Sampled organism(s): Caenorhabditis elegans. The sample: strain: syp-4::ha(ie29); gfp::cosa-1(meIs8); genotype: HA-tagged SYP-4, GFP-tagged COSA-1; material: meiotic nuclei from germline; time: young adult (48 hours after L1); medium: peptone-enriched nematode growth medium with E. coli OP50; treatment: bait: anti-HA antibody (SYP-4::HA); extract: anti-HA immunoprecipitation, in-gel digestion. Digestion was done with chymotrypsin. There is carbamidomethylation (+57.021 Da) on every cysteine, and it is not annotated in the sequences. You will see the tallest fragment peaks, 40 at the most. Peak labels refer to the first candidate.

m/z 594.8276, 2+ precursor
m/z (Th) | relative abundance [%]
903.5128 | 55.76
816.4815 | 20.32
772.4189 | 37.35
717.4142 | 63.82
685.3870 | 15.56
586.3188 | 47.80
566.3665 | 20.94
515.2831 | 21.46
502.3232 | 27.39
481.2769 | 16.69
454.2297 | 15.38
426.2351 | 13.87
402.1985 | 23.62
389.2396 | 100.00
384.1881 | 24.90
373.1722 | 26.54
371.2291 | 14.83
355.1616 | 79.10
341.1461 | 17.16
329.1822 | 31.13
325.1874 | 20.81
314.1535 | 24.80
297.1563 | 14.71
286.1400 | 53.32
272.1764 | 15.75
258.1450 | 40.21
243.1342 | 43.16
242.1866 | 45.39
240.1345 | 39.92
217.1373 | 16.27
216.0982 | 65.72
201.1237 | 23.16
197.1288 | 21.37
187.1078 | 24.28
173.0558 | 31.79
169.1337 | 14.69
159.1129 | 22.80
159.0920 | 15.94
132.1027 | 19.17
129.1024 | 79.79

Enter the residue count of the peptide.
Length: 11 residues.

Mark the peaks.
132.10 -> y1 +L, 389.24 -> y3 +KE, 502.32 -> y4 +I, 717.41 -> y6 +SQ, 816.48 -> y7 +V, 903.51 -> y8 +S, 173.06 -> b2 +DG, 286.14 -> b3 +L, 373.17 -> b4 +S, 243.13 -> y2-H2O, 371.23 -> y3-H2O, 355.16 -> b4-H2O, 454.23 -> b5-H2O, 258.15 -> a3, 586.32 -> prec-NH3^2, 159.11 -> internal-SV-CO, 187.11 -> internal-SV, 201.12 -> internal-LS, 216.10 -> internal-SQ, 242.19 -> internal-IK, 329.18 -> internal-SQI, 402.20 -> internal-SVSQ

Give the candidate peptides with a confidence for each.
DGLSVSQIKEL, probability 99%

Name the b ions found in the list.
b2, b3 and b4.

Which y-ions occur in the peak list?
y1, y3, y4, y6, y7 and y8.